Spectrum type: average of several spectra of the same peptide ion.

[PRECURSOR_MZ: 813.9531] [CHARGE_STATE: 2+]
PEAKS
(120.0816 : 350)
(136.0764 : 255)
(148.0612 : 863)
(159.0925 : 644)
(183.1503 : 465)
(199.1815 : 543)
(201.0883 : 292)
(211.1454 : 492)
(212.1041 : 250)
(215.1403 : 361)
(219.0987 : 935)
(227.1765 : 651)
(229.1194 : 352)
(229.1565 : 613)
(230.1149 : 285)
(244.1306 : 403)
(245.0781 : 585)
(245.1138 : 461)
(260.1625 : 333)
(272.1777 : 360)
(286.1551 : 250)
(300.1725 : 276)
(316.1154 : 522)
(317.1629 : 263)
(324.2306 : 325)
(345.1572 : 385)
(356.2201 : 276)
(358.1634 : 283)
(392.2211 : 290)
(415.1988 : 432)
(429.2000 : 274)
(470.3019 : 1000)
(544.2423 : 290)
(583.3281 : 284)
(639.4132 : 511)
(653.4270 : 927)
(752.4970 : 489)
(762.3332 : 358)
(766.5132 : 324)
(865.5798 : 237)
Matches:
  ILEAILLVWLDEAE	99%
Modifications: none
Formula: C77H123N15O23
Share of listed intensity explained: 45%
Bonds covered: 7 of 13
Source protein: Protein IscX (iscX, P0C0L9)
Location: 53-66
Residues whose order the peaks leave open: A4-L6, W9-E12
Assignments: 148.0612 y1, 159.0925 imm W, 199.1815 a2, 201.0883 y2-H2O, 219.0987 y2, 227.1765 b2, 316.1154 int(DEA), 356.2201 b3, 358.1634 int(LDE), 415.1988 int(WLD), 429.2000 int(LDEA), 544.2423 int(WLDE), 653.4270 b6, 762.3332 y6, 766.5132 b7, 865.5798 b8

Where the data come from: The sample was taken from Escherichia coli. Note that fragmentation was by HCD.